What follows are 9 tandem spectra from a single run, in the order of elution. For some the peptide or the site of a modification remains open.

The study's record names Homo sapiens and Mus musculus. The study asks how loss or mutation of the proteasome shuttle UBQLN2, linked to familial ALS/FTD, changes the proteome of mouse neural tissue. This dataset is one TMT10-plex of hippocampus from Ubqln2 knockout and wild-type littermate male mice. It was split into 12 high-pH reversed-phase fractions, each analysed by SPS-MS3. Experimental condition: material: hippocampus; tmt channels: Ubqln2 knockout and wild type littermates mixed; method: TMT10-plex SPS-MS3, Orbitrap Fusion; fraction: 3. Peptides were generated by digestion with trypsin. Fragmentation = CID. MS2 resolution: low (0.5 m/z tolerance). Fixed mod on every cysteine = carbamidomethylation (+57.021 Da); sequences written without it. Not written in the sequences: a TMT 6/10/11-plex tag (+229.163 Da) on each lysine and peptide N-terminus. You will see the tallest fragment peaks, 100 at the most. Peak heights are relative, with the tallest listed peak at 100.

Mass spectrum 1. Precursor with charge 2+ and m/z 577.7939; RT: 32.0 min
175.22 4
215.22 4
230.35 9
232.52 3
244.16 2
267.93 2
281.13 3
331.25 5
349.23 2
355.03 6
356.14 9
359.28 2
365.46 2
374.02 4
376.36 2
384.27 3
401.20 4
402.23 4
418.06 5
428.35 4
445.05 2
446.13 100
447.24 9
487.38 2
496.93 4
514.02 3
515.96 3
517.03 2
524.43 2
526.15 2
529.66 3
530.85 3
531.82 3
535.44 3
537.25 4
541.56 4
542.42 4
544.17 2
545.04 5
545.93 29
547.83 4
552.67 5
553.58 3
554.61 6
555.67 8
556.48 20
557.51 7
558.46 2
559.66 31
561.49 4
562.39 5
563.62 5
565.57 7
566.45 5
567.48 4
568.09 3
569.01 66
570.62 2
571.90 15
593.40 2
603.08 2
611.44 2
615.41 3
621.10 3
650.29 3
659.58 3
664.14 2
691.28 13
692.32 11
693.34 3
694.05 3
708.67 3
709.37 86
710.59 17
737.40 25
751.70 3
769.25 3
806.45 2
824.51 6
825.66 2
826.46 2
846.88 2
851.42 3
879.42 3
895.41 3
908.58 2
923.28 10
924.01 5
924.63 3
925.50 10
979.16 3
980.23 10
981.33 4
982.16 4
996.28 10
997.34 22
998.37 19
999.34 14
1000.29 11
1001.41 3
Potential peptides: {"TDQYWGR": "80%"}
Peak labels: y5 at 709.37 | b1 at 331.25 | b2 at 446.13 | b4 at 737.40 | b5 at 923.28 | b6 at 980.23 | y5-H2O at 691.28 | precursor-H2O²⁺ at 569.01 | b2 13C at 447.24 | b6 13C at 981.33

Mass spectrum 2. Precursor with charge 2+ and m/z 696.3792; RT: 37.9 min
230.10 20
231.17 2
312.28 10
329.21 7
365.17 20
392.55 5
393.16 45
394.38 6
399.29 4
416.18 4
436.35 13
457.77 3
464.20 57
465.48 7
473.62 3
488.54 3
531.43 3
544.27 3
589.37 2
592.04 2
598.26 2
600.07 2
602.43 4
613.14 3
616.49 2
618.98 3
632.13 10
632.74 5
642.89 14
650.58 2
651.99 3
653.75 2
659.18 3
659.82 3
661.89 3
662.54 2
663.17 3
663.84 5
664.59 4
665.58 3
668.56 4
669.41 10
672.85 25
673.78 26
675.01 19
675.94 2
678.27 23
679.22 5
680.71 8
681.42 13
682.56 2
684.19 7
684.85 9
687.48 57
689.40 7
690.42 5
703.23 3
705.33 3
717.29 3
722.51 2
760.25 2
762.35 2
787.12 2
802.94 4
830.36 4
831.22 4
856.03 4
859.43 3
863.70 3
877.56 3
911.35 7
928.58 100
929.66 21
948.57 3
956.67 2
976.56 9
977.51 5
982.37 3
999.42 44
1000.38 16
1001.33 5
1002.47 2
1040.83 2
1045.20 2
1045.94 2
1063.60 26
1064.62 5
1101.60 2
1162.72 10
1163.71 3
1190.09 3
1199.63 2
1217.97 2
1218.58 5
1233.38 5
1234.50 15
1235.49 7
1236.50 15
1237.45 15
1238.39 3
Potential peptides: {"YAPGATSVSPGR": "99%"}
Peak labels: y3 at 329.21 | y4 at 416.18 | y7 at 703.23 | y10 at 928.58 | y11 at 999.42 | b1 at 393.16 | b2 at 464.20 | b5 at 689.40 | b8 at 976.56 | b9 at 1063.60 | b7-H2O at 859.43 | b11-H2O at 1199.63 | a1 at 365.17 | a2 at 436.35 | a6 at 762.35 | precursor-H2O²⁺ at 687.48 | y10 13C at 929.66 | b8 13C at 977.51 | y11 13C at 1000.38 | b9 13C at 1064.62

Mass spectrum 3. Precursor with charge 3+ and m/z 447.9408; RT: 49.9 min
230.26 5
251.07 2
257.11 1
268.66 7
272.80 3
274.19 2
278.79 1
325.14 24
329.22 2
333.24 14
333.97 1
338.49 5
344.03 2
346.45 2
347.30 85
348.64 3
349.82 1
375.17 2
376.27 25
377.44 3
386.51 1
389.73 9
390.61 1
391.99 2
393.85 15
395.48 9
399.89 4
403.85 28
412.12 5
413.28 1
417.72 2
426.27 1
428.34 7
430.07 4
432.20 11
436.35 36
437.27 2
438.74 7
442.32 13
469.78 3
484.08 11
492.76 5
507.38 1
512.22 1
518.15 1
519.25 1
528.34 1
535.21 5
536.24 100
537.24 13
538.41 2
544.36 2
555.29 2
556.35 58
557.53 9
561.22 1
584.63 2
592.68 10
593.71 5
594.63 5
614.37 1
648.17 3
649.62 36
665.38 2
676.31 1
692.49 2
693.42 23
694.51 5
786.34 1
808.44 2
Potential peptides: {"VVQHLCK": "99%"}
Peak labels: y1 at 376.27 | y2 at 536.24 | y2²⁺ at 268.66 | y3²⁺ at 325.14 | y4²⁺ at 393.85 | b1 at 329.22 | b2 at 428.34 | b3 at 556.35 | b4 at 693.42 | b4²⁺ at 347.30 | b5²⁺ at 403.85 | b6²⁺ at 484.08 | precursor-H2O³⁺ at 442.32 | y1 13C at 377.44 | y2 13C at 537.24 | b3 13C at 557.53 | b4 13C at 694.51

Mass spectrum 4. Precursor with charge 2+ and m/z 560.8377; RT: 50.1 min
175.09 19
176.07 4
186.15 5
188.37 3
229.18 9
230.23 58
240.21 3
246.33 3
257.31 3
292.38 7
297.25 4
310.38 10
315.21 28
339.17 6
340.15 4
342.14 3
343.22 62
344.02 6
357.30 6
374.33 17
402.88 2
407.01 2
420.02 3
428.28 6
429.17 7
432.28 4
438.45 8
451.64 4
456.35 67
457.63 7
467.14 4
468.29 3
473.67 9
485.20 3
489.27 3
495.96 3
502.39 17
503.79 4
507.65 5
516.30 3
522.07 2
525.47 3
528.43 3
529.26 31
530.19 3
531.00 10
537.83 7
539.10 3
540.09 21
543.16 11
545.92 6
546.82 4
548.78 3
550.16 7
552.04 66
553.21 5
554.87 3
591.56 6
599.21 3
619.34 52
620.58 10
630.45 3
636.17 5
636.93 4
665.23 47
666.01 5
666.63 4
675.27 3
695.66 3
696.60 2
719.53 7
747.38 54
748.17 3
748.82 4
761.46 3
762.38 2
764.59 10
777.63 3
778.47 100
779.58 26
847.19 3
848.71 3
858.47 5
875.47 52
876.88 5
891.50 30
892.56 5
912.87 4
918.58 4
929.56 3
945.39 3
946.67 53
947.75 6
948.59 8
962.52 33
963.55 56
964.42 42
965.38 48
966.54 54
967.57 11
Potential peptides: {"LLYQQAR": "99%"}
Peak labels: y1 at 175.09 | y3 at 374.33 | y4 at 502.39 | y5 at 665.23 | y6 at 778.47 | b1 at 343.22 | b2 at 456.35 | b3 at 619.34 | b4 at 747.38 | b5 at 875.47 | b6 at 946.67 | y2-NH3 at 229.18 | b5-NH3 at 858.47 | b6-NH3 at 929.56 | a1 at 315.21 | a2 at 428.28 | precursor-H2O²⁺ at 552.04 | y6 13C at 779.58 | b6 13C at 947.75

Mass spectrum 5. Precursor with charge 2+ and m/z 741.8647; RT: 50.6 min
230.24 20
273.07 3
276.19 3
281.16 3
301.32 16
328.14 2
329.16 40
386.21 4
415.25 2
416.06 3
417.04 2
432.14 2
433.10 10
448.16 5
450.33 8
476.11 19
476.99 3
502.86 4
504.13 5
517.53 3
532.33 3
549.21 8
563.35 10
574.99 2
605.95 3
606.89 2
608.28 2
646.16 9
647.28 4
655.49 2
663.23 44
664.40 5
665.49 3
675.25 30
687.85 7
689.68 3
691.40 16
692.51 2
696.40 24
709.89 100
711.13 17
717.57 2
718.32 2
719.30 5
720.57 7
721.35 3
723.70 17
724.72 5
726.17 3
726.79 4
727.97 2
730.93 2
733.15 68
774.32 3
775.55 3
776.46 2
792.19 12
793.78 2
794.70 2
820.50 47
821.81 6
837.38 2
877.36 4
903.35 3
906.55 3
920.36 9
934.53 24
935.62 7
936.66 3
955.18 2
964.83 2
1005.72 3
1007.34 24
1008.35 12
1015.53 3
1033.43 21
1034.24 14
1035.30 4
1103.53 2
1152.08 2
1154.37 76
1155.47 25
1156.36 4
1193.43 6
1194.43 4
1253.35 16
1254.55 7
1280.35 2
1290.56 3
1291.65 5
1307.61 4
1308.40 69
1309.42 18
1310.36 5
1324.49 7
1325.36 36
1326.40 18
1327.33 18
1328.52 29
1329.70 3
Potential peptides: {"VFSQENVCDR": "99%"}
Peak labels: y3 at 450.33 | y4 at 549.21 | y5 at 663.23 | y6 at 792.19 | y7 at 920.36 | y8 at 1007.34 | y9 at 1154.37 | b1 at 329.16 | b2 at 476.11 | b3 at 563.35 | b4 at 691.40 | b5 at 820.50 | b6 at 934.53 | b7 at 1033.43 | b8 at 1193.43 | b9 at 1308.40 | y2-NH3 at 273.07 | y3-H2O at 432.14 | y3-NH3 at 433.10 | y5-NH3 at 646.16 | y6-H2O at 774.32 | y7-NH3 at 903.35 | b7-H2O at 1015.53 | b9-H2O at 1290.56 | b9-NH3 at 1291.65 | a1 at 301.32 | a2 at 448.16 | precursor-H2O²⁺ at 733.15 | b2 13C at 476.99 | y5-NH3 13C at 647.28 | y5 13C at 664.40 | b4 13C at 692.51 | b6 13C at 935.62 | y8 13C at 1008.35 | b7 13C at 1034.24 | y9 13C at 1155.47 | b8 13C at 1194.43 | b9 13C at 1309.42

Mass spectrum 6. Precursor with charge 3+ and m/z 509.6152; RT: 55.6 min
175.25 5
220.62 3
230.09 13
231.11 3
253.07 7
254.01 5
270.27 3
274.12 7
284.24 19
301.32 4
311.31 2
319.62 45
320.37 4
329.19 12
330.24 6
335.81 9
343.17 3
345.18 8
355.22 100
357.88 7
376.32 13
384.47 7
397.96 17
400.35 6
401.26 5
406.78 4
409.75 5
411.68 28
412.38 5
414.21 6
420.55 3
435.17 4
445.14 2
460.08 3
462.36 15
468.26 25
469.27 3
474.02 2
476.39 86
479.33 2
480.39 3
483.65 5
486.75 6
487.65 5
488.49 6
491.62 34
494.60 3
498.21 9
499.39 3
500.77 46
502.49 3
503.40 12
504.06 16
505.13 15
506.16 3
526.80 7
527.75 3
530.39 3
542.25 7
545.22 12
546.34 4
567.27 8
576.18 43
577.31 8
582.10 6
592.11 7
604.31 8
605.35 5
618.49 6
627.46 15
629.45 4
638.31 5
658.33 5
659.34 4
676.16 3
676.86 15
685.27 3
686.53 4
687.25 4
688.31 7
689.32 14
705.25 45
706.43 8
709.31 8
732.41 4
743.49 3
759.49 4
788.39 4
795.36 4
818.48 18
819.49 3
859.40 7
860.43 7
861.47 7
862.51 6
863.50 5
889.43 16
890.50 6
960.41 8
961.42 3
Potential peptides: {"THVAALEACAVR": "99%"}
Peak labels: y2 at 274.12 | y3 at 345.18 | y5 at 576.18 | y6 at 705.25 | y7 at 818.48 | y8 at 889.43 | y9 at 960.41 | b2 at 468.26 | b3 at 567.27 | b3²⁺ at 284.24 | b4 at 638.31 | b4²⁺ at 319.62 | b5 at 709.31 | b5²⁺ at 355.22 | b6²⁺ at 411.68 | b7²⁺ at 476.39 | b10²⁺ at 627.46 | b11²⁺ at 676.86 | b2 13C at 469.27 | y5 13C at 577.31 | y6 13C at 706.43 | y7 13C at 819.49 | y8 13C at 890.50 | y9 13C at 961.42

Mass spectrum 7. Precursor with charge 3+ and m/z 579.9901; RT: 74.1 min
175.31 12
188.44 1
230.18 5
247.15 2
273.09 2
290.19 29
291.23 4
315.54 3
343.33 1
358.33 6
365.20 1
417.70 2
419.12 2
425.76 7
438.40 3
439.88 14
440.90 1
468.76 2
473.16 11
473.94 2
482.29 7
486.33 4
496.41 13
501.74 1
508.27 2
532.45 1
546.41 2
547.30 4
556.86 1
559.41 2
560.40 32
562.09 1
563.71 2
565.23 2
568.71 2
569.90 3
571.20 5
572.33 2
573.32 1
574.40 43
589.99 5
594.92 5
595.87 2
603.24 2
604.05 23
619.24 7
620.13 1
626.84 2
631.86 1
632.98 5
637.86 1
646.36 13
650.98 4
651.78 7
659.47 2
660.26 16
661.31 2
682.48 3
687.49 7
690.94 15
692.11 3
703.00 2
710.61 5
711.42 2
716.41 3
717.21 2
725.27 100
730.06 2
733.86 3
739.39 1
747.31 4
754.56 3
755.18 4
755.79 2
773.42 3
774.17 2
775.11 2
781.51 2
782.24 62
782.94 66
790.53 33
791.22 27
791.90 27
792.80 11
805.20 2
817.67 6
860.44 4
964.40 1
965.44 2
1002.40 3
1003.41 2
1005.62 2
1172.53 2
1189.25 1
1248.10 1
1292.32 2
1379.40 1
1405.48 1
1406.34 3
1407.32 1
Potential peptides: {"EM(+15.99)LQIMEEIK": "30%", "QM(+15.99)VADMREKR": "10%", "EMLQIM(+15.99)EEIK": "5%"}
Peak labels for the first candidate: y5²⁺ at 439.88 | y7²⁺ at 560.40 | b3 at 619.24 | b5 at 860.44 | y1-H2O at 358.33 | y6²⁺ or b6²⁺ at 496.41 | precursor-H2O³⁺ at 574.40 | b3 13C at 620.13

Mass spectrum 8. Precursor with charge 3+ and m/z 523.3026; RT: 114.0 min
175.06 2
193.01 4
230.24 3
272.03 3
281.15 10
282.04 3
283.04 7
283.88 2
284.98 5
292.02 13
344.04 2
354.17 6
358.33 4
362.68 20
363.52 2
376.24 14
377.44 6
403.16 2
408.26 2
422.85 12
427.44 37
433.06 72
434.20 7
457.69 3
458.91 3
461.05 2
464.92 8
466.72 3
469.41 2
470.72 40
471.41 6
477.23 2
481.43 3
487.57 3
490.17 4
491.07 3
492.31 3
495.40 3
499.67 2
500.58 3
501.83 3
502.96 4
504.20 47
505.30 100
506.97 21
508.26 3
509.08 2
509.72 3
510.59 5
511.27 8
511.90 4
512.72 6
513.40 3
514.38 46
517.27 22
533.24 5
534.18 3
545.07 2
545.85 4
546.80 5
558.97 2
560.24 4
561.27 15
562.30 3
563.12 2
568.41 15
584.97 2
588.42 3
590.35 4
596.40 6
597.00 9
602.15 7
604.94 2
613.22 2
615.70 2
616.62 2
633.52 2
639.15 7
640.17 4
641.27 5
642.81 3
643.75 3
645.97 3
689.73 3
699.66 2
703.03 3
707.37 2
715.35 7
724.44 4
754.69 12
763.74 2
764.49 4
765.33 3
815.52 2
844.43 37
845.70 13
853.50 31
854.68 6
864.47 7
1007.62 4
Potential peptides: {"LCVLEYQGK": "99%"}
Peak labels: y1 at 376.24 | y2 at 433.06 | y3 at 561.27 | y3²⁺ at 281.15 | y4 at 724.44 | y4²⁺ at 362.68 | y5 at 853.50 | y5²⁺ at 427.44 | y7²⁺ at 533.24 | y8²⁺ at 613.22 | b4 at 715.35 | b5 at 844.43 | b5²⁺ at 422.85 | b6²⁺ at 504.20 | b7²⁺ at 568.41 | b8²⁺ at 597.00 | precursor-H2O³⁺ at 517.27 | y2 13C at 434.20 | y3 13C at 562.30 | y5 13C at 854.68

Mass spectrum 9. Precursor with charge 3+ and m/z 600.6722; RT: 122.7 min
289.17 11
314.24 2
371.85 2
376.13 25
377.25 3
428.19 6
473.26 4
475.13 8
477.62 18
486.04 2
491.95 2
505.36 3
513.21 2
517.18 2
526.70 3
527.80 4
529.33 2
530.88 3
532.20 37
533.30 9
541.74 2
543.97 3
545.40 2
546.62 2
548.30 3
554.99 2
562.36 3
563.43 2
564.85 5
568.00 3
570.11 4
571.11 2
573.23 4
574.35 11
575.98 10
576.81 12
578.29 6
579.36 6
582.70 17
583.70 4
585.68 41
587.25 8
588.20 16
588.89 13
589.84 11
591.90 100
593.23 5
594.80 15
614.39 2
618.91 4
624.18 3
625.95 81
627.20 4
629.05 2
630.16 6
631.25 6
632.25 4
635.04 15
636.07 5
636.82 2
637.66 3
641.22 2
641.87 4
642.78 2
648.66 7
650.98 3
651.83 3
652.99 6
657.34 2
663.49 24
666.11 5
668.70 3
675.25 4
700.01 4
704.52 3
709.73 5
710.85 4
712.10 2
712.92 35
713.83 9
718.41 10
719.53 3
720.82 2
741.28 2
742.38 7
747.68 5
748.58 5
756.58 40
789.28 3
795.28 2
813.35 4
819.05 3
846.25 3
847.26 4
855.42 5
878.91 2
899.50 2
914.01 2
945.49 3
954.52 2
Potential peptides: {"VMPNAIVQSVGVSGGR": "90%"}
Peak labels: y3 at 289.17 | y4 at 376.13 | y5 at 475.13 | y6 at 532.20 | y8 at 718.41 | y10 at 945.49 | b5 at 742.38 | b6 at 855.42 | b7 at 954.52 | b9²⁺ at 585.68 | b10²⁺ at 635.04 | b11²⁺ at 663.49 | b12²⁺ at 712.92 | b13²⁺ at 756.58 | b10-H2O²⁺ at 625.95 | a3 at 529.33 | b9-H2O²⁺ or b9-NH3²⁺ at 576.81 | precursor-H2O³⁺ at 594.80 | y4 13C at 377.25 | y6 13C at 533.30 | y8 13C at 719.53